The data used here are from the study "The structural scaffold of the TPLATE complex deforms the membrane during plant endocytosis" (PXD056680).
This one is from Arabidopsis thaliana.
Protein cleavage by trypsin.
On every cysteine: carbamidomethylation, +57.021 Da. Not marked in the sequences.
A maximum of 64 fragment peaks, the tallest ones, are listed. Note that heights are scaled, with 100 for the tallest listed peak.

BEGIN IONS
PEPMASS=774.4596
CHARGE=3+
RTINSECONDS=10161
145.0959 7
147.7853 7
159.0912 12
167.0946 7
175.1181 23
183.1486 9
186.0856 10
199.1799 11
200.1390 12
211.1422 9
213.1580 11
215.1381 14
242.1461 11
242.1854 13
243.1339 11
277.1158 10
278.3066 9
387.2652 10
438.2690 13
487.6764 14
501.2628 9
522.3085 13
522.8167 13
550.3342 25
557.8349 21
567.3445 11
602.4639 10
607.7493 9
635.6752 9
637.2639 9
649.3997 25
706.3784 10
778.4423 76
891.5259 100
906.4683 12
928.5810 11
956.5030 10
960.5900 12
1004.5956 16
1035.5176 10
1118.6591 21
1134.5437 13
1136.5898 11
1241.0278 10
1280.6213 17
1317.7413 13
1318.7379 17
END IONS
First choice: GIGPLPNVVITAANILEVYIVR
Probability: 0.90
Modified residues: none | Chemical formula: C108H181N27O29 | Calculated monoisotopic mass: 2320.3519 Da | Precursor error: +2.2 ppm | Intensity explained: 58% | Bond coverage: 10 of 21 | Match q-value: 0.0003 | Precursor neutral mass: 2320.357 Da | Residues whose order the peaks leave open: G1-L5, P6-I10, T11-A13, I20-V21
What each peak is: 175.1181 [y1] | 183.1486 [int PL-CO] | 186.0856 [int AN] | 200.1390 [a3] | 211.1422 [int PL] | 213.1580 [int VI] | 215.1381 [int IT] | 243.1339 [int LE] | 387.2652 [y3] | 438.2690 [b5] | 550.3342 [y4] | 649.3997 [y5] | 778.4423 [y6] | 891.5259 [y7] | 960.5900 [b10] | 1004.5956 [y8] | 1118.6591 [y9] | 1317.7413 [b14] | 1318.7379 [b14 isotope]